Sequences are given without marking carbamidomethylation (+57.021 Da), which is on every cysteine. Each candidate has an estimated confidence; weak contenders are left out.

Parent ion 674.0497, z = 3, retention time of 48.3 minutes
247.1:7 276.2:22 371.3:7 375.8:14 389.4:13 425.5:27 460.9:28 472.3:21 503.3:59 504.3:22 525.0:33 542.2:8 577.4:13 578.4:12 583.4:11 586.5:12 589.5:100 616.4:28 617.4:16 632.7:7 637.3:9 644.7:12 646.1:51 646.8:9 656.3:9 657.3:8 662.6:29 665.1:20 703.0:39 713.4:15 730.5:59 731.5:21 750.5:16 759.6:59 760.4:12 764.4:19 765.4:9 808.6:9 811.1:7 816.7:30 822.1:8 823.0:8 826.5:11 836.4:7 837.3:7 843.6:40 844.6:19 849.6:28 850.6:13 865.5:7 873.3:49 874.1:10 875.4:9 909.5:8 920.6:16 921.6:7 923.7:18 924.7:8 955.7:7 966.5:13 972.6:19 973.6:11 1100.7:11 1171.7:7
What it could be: {"RLHTELVAQELNLNITR": "very strong"}
Elemental formula: C87H150N28O27; Calculated monoisotopic mass: 2019.1225 Da; Error: +2.3 ppm; Explained intensity: 74%; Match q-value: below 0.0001; Source protein: Aminotransferase (H641_09320, U1GA28); Location: 22-38; Neutral mass: 2019.127 Da
Fragment ions:
247.1 7 ?
276.2 22 y2
371.3 7 y3-18
375.8 14 b6^2
389.4 13 y3
425.5 27 b7^2
460.9 28 b8^2
472.3 21 ?
503.3 59 y4
504.3 22 y4 isotope
525.0 33 b9^2
542.2 8 ?
577.4 13 ?
578.4 12 ?
583.4 11 ?
586.5 12 y10^2
589.5 100 b10^2
616.4 28 y5
617.4 16 ?
632.7 7 ?
637.3 9 b5
644.7 12 ?
646.1 51 b11^2
646.8 9 ?
656.3 9 ?
657.3 8 ?
662.6 29 ?
665.1 20 ?
703.0 39 b12^2
713.4 15 y6-17
730.5 59 y6
731.5 21 y6 isotope
750.5 16 b6
759.6 59 b13^2
760.4 12 ?
764.4 19 ?
765.4 9 ?
808.6 9 ?
811.1 7 ?
816.7 30 b14^2
822.1 8 ?
823.0 8 ?
826.5 11 y7-17
836.4 7 ?
837.3 7 ?
843.6 40 y7
844.6 19 y7 isotope
849.6 28 b7
850.6 13 b7 isotope
865.5 7 ?
873.3 49 b15^2
874.1 10 ?
875.4 9 ?
909.5 8 ?
920.6 16 b8
921.6 7 b8 isotope
923.7 18 b16^2 or y16-18^2
924.7 8 ?
955.7 7 ?
966.5 13 ?
972.6 19 y8
973.6 11 y8 isotope
1100.7 11 y9
1171.7 7 y10

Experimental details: The biological material was derived from Cutibacterium granulosum DSM 20700. Protease used: trypsin. For these measurements the instrument was Orbitrap Fusion Lumos and fragmentation was done by CID. Fragments were measured at unit resolution, so match them within 0.5 m/z.